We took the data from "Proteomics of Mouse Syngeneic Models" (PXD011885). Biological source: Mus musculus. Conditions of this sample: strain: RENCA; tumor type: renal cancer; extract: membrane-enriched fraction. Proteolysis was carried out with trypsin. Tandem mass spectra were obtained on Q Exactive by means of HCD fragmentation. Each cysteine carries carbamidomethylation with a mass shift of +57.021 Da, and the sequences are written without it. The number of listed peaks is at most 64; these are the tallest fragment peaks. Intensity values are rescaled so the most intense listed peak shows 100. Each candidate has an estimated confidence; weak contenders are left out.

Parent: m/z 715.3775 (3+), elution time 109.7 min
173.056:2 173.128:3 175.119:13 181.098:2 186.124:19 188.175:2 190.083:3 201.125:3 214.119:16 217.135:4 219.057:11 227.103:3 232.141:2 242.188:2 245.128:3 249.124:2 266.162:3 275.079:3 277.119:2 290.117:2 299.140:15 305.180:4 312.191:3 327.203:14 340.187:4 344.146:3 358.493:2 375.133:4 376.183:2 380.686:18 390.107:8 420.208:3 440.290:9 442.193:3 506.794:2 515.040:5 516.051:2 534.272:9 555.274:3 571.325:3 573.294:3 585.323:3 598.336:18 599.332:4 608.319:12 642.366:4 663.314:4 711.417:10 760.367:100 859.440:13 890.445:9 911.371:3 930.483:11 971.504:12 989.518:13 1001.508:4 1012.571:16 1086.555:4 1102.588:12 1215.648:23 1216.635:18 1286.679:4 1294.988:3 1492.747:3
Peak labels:
173.056	b2
175.119	y1
312.191	internal PTL
327.203	internal KPT
340.187	internal PEI
380.686	y6^2
440.290	internal LKPT
442.193	b5-18
506.794	b10^2
534.272	y4
555.274	b6-18
573.294	b6
663.314	y5
760.367	y6
859.440	y7
930.483	y8
1001.508	y9
1012.571	b10
Interpretation: GDTSVLKPTLMAAVPEIMDR
Probability correct: 99%
Formula: C92H158N24O30S2
Error: +4.2 ppm
Intensity explained: 44%
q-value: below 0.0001
Protein match: Fatty acid CoA ligase Acsl3 (Acsl3, Q9CZW4)
Order not shown by the fragments: G1-D2, T3-L6, K7-L10, I17-D19